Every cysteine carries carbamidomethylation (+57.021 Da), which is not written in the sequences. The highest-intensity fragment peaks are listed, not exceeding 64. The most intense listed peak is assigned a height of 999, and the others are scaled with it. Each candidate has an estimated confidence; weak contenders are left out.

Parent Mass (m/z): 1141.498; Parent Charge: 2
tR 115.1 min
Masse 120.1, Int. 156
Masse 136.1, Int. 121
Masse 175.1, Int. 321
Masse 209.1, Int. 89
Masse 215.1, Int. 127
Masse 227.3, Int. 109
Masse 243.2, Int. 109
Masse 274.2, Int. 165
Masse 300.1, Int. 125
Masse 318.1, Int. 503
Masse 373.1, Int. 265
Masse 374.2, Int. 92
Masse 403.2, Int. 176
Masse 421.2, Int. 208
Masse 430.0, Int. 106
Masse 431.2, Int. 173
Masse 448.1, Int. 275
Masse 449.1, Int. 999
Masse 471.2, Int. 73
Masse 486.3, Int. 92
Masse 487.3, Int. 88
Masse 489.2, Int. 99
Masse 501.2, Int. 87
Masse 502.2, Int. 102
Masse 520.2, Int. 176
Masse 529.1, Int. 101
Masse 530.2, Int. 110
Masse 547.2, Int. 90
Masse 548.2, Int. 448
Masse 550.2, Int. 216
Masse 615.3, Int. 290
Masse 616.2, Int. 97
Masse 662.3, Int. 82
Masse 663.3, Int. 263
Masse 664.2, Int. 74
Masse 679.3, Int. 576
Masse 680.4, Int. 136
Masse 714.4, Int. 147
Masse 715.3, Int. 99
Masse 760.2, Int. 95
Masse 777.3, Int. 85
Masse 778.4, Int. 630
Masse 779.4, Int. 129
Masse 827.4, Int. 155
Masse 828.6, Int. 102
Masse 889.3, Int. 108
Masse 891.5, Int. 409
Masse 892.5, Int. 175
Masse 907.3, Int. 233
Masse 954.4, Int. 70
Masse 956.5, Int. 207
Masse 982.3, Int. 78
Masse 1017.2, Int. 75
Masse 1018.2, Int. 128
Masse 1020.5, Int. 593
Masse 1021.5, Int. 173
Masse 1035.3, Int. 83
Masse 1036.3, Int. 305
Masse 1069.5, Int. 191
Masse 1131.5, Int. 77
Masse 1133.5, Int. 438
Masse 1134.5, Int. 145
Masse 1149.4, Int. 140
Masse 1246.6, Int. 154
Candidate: [Acetyl]-CDMVDDEELLELVEM[Oxidation]EVR
Est. probability: 80%
Competing matches: nothing close
Neutral mass: 2280.981 Da
Fragment assignments:
175.1	y1
274.2	y2
403.2	y3
550.2	y4
679.3	y5
778.4	y6
891.5	y7
1020.5	y8
1133.5	y9
1246.6	y10
318.1	b2
449.1	b3
548.2	b4
663.3	b5
907.3	b7
1036.3	b8
1149.4	b9
662.3	y5-NH3
300.1	b2-H2O
431.2	b3-H2O
530.2	b4-H2O
760.2	b6-H2O
889.3	b7-H2O
1018.2	b8-H2O
1131.5	b9-H2O
421.2	a3
520.2	a4
664.2	b5 isotope
680.4	y5 isotope
779.4	y6 isotope
892.5	y7 isotope
1021.5	y8 isotope
1134.5	y9 isotope

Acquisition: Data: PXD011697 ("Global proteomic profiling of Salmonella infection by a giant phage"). The material is from Salmonella phage SPN3US. The sample: material: cells; medium: M9CA medium with glucose. Protease used: trypsin. Acquisition was done on Orbitrap Fusion Lumos. Fragment masses are of low resolution, good to about 0.5 m/z.